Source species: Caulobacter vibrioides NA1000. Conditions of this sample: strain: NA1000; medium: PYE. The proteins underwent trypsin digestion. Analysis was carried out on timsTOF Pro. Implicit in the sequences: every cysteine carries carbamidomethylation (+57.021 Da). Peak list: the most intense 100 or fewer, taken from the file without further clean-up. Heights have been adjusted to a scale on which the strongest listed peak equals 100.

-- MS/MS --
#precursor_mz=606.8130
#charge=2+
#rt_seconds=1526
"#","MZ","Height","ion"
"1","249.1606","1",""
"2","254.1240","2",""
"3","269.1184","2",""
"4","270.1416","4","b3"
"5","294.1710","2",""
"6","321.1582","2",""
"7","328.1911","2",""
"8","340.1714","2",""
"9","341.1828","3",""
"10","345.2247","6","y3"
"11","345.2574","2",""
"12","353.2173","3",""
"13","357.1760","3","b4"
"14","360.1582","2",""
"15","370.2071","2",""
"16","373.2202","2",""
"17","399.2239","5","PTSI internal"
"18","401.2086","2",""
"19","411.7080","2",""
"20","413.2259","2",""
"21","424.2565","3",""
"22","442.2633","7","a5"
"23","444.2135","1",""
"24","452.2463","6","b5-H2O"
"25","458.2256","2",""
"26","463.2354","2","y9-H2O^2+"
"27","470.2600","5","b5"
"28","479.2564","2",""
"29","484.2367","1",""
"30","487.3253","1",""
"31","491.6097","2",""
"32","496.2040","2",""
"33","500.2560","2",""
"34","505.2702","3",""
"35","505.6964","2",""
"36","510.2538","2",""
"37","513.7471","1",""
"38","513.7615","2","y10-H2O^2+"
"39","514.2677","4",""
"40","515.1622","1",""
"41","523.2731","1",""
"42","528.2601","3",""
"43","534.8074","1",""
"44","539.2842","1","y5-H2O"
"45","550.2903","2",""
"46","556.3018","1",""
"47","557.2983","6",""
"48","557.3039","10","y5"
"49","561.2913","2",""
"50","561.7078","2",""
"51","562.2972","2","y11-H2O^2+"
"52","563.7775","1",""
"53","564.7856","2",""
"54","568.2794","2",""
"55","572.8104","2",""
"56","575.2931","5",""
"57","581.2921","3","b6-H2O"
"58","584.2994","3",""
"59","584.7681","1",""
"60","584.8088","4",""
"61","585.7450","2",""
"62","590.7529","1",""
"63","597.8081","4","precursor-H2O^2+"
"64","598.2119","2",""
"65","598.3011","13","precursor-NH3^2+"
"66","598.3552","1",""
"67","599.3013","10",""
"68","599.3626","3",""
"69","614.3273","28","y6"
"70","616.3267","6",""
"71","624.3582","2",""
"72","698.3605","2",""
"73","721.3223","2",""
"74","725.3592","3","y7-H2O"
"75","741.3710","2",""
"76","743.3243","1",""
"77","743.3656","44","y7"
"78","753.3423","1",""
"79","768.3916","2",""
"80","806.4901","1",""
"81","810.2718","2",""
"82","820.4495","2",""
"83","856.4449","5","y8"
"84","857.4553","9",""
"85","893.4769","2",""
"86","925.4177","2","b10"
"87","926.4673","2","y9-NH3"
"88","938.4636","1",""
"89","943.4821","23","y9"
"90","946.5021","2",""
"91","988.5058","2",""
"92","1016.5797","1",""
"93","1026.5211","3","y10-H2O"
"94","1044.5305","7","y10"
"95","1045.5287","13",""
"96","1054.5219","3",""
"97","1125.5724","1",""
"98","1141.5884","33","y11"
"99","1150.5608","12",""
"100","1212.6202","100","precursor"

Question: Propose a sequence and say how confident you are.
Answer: APTSIEGPDGLR [almost certain, 99%]

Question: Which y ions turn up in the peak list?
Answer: y3, y5, y6, y7, y8, y9, y10 and y11.